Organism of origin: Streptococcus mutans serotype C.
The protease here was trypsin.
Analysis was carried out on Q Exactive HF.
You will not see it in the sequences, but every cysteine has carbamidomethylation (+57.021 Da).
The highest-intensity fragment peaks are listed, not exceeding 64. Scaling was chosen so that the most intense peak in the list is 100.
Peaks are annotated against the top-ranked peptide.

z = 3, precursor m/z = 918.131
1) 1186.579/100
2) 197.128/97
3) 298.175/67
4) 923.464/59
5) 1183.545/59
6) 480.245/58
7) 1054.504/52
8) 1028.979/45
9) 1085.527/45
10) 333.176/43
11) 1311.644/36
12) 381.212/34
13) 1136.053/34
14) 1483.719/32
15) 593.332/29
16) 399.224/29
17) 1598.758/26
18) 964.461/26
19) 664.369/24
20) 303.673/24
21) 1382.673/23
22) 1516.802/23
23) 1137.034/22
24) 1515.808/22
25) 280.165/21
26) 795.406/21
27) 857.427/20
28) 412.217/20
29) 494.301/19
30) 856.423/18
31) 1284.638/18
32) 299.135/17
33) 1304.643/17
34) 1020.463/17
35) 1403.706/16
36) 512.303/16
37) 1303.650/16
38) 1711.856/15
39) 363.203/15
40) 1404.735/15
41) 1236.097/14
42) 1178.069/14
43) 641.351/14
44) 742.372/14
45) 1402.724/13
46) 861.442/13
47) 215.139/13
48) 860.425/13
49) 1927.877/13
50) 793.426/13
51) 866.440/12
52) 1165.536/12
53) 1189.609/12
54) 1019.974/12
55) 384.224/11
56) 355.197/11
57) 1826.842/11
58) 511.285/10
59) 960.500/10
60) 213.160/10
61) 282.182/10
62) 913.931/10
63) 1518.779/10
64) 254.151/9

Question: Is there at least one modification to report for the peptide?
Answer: No, nothing to report.

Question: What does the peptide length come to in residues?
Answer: The peptide has 26 residues.

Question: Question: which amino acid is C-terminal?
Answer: The residue is lysine (K).

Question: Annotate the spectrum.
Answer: y22(2+) 1186.579; internal PV 197.128; internal PVT 298.175; y9 923.464; y11 1183.545; y4 480.245; y10 1054.504; y19(2+) 1028.979; y20(2+) 1085.527; y3 333.176; y12 1311.644; y21(2+) 1136.053; y14 1483.719; y5 593.332; internal PVTT 399.224; y15 1598.758; y18(2+) 964.461; y6 664.369; y13 1382.673; internal PVT-H2O 280.165; y7 795.406; y16(2+) 856.423; y24(2+) 1284.638; y19-NH3(2+) 1020.463; b25(2+) 1303.650; y16 1711.856; y23(2+) 1236.097; y22-NH3(2+) 1178.069; internal PVTTIE 641.351; y14(2+) 742.372; internal TI 215.139; y18 1927.877; y8 866.440; y11-H2O 1165.536; y19-H2O(2+) 1019.974; y17 1826.842; b3 282.182; y17(2+) 913.931

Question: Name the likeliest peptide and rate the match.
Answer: AIPVTTIETDLDTAKEMGAMALFGEK (firm, 99%)

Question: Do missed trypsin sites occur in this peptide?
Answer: 1, namely after K15.

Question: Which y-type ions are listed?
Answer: y3, y4, y5, y6, y7, y8, y9, y10, y11, y12, y13, y14, y15, y16, y17, y18, y19, y20, y21, y22, y23 and y24.

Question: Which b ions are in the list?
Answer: b3 and b25.